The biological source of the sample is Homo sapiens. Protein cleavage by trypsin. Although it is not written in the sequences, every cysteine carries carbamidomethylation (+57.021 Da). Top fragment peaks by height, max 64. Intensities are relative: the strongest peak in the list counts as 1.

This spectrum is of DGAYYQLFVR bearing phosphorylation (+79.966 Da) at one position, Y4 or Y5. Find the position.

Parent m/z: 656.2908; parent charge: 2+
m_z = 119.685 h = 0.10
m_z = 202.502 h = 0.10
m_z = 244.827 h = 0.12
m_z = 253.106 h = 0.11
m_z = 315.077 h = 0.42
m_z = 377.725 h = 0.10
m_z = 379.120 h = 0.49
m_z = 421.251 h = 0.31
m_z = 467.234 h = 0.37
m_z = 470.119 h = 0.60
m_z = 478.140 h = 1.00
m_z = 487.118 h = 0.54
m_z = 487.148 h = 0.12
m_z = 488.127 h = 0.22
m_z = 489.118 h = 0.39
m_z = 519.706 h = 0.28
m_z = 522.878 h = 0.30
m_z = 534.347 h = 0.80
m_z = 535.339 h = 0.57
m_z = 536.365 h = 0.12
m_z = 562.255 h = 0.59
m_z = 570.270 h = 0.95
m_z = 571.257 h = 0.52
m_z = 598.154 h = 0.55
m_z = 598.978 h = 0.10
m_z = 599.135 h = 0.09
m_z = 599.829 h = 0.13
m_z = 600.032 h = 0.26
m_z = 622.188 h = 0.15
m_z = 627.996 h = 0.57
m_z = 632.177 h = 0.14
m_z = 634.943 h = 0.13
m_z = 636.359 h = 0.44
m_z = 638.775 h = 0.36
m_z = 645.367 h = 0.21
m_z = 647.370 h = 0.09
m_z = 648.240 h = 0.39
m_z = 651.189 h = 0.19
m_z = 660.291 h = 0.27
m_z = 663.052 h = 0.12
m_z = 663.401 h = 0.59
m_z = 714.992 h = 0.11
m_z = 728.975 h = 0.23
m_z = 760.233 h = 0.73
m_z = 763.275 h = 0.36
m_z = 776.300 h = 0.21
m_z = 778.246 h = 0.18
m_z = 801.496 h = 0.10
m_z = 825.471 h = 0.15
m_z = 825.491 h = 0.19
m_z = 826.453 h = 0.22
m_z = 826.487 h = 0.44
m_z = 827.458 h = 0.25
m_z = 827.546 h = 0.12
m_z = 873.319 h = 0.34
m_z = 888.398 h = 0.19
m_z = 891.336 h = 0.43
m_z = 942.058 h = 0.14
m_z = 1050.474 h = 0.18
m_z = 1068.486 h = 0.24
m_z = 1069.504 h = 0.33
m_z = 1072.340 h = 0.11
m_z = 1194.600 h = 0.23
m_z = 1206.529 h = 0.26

Localization to Y4 is in line with b4 at 487.118 and y6 at 825.471; localization to Y5 is not. The modified site is Y4, giving DGAY(ph)YQLFVR.

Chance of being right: 99%
Fragment annotation: y3 421.25, y4 534.35, y6 825.47, y7 1068.49, y8++ 570.27, b4 487.12, b6 778.25, b7 891.34, y5-NH3 645.37, b5-H2O 632.18, b6-H2O 760.23, b7-H2O 873.32, int(AY(ph)Y) 478.14